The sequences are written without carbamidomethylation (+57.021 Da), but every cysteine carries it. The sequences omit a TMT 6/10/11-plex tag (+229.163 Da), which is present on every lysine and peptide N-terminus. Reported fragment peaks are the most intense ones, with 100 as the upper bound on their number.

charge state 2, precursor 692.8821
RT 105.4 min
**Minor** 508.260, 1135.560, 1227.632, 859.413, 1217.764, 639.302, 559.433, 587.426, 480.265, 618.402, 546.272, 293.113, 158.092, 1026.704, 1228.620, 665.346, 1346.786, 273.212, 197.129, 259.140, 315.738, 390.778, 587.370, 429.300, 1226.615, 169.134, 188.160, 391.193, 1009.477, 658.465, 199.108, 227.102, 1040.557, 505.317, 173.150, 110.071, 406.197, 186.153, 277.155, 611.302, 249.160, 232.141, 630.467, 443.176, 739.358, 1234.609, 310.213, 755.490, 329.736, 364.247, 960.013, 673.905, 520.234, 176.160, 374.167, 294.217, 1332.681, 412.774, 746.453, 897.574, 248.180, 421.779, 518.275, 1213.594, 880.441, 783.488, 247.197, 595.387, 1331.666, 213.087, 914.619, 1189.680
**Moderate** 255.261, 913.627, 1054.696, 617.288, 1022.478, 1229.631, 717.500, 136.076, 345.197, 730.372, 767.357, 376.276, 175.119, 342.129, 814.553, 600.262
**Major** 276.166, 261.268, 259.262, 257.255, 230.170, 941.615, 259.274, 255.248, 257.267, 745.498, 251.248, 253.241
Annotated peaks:
ion	m/z
y1 +K	376.276
y2 +E	505.317
y3 +L	618.402
y4 +Q	746.453
y6 +YM	1040.557
b1 +D	345.197
b2 +Y	508.260
b3 +M	639.302
b4 +Q	767.357
b5 +L	880.441
b6 +E	1009.477
a2	480.265
a3	611.302
a4	739.358
Y immonium	136.076
cleaved tag	230.170
Suggested sequence: DYMQLEK (prob. 0.90)
Theoretical neutral mass: 1383.7474 Da
Mass error: +1.6 ppm
Intensity explained: 14%
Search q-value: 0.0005
Protein match: Cadherin domain-containing protein (MGAL_10B018483, A0A8B6CGP2)
Protein positions: 125-131
Protein's organism: Mytilus galloprovincialis
Neutral mass: 1383.750 Da

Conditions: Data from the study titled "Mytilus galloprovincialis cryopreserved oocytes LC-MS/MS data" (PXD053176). The origin of the sample is Mytilus galloprovincialis. Experimental condition: material: oocytes; multiplexed conditions: seawater control, DMSO 1.5 M, ethylene glycol 1.5 M, each cryoprotectant with flash freezing or monitored slow freezing; fraction: 4. The proteins underwent trypsin digestion. MS used: LTQ Orbitrap Elite.